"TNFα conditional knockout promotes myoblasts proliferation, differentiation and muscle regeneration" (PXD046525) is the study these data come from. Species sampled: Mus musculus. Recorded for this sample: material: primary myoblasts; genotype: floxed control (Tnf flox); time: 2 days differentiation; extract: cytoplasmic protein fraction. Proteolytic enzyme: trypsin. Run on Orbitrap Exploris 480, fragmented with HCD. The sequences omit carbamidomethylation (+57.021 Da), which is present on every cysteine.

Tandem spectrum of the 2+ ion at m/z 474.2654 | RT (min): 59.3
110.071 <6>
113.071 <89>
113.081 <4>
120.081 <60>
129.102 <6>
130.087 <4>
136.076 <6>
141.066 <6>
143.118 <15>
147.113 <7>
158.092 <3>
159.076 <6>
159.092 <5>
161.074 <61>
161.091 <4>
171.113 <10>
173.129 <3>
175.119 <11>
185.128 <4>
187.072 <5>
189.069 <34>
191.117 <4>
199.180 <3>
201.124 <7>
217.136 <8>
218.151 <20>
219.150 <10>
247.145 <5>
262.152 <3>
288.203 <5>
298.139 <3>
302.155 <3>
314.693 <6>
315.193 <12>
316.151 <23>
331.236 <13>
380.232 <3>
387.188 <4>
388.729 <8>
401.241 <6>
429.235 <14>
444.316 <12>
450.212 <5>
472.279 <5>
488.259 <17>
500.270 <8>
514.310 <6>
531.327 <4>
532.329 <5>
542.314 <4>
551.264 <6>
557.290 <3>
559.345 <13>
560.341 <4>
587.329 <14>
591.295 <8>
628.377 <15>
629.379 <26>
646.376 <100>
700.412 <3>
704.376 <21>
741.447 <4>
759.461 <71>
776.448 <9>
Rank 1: GMISDLLAK - secure, 99%
Modifications: none; Explained intensity: 48%; Bonds covered: 7 of 8; Protein: Plasminogen activator inhibitor 1 (Serpine1, G5E899); Residues: 169-177; Precursor neutral mass: 946.516 Da; Stretches of unproven order: G1-M2
Fragment matches: {"646.376": "y6", "759.461": "y7", "161.074": "a2", "189.069": "b2", "316.151": "internal ISD", "218.151": "y2", "628.377": "y6-H2O", "429.235": "internal ISDL", "331.236": "y3", "559.345": "y5", "444.316": "y4", "201.124": "y2-NH3", "147.113": "y1", "129.102": "y1-H2O", "542.314": "y5-NH3", "741.447": "y7-H2O", "185.128": "internal LA", "130.087": "y1-NH3", "298.139": "internal ISD-H2O", "302.155": "b3", "380.232": "y7++"}